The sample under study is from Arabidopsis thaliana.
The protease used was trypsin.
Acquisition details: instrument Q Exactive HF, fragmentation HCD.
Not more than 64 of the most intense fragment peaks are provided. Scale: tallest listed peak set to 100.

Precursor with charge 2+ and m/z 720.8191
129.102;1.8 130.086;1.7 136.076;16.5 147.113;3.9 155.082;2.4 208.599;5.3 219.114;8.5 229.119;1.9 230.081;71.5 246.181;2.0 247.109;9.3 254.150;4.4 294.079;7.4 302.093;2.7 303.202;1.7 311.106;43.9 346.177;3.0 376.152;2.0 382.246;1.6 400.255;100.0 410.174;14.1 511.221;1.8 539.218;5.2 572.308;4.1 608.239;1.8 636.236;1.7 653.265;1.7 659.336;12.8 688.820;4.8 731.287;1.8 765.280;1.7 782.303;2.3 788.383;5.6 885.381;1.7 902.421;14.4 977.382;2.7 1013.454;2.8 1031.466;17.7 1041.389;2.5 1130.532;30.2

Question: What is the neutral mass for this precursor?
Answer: 1439.624 Da = 2 × (m/z − 1.00728).

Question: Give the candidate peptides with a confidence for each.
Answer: YM[Oxidation]VENESGDPGVK - very high, 99%

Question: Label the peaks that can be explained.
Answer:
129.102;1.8[y_1-H2O+] 130.086;1.7[y_1-NH3+] 136.076;16.5[Imm-Y] 147.113;3.9[y_1+] 155.082;2.4[int. PG] 208.599;5.3[?] 219.114;8.5[?] 229.119;1.9[int. VE] 230.081;71.5[?] 246.181;2.0[y_2+] 247.109;9.3[b_2-CH4SO+] 254.150;4.4[int. PGV] 294.079;7.4[?] 302.093;2.7[?] 303.202;1.7[y_3+] 311.106;43.9[b_2+] 346.177;3.0[b_3-CH4SO+] 376.152;2.0[int. M[Oxidation]VE] 382.246;1.6[y_4-H2O+] 400.255;100.0[y_4+] 410.174;14.1[b_3+] 511.221;1.8[a_4+] 539.218;5.2[b_4+] 572.308;4.1[y_6+] 608.239;1.8[?] 636.236;1.7[b_5-NH3+] 653.265;1.7[b_5+] 659.336;12.8[y_7+] 688.820;4.8[prec-CH4SO++] 731.287;1.8[?] 765.280;1.7[b_6-NH3+] 782.303;2.3[b_6+] 788.383;5.6[y_8+] 885.381;1.7[?] 902.421;14.4[y_9+] 977.382;2.7[b_9-CH4SO+] 1013.454;2.8[y_10-H2O+] 1031.466;17.7[y_10+] 1041.389;2.5[b_9+] 1130.532;30.2[y_11+]

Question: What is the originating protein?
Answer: PI-PLC X domain-containing protein At5g67130 (At5g67130, Q93XX5), residues 251 to 263; number of other genes with the same peptide: 1.

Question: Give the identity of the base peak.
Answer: That peak, m/z 400.255, is y_4+: the last 4 residues (PGVK), charge 1+.

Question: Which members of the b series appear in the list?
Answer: b2, b3, b4, b5, b6 and b9.